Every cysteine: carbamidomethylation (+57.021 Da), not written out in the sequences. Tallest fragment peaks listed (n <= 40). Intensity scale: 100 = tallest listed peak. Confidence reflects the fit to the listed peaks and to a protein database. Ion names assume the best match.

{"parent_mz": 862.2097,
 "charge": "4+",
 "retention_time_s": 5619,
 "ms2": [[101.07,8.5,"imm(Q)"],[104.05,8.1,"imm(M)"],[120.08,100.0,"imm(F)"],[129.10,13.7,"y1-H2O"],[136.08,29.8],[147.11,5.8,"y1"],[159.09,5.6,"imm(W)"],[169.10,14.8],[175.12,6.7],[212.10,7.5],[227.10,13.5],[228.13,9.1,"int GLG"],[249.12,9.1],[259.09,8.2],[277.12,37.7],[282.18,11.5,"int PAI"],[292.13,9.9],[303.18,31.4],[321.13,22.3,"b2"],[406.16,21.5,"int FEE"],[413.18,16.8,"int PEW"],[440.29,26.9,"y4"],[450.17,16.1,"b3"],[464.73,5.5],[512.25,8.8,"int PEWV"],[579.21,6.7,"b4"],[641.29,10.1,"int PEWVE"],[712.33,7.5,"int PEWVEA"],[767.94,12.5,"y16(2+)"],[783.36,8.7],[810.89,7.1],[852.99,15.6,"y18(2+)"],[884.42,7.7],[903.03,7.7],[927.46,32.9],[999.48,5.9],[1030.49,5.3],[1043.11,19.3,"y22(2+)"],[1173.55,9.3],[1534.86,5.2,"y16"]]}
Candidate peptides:
  (ac)-MFEEPEWVEAAPAIVGLGAATAQVRPATAPPVK (90%)
Chemical formula: C157H245N39O46S
Calculated monoisotopic mass: 3444.7752 Da
Precursor error: +10.0 ppm
Bond coverage: 8 of 32
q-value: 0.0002
Species: Mus musculus
Order not fixed by the main ion series: M1-F2, P5-A11, P12-V15, G16-L17, G18-A29, P30-V32

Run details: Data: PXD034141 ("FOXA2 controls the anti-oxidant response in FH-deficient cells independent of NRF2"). Sample organism: Mus musculus. Sample conditions: strain: Fh1-/- clone 1 cell line; material: cells; genotype: Fh1 knockout; time: 48 hours culture; extract: RIME immunoprecipitation, on-bead tryptic digest. Peptides were produced with trypsin as the protease. Peptides were fragmented with HCD and the spectra were recorded on Q Exactive HF.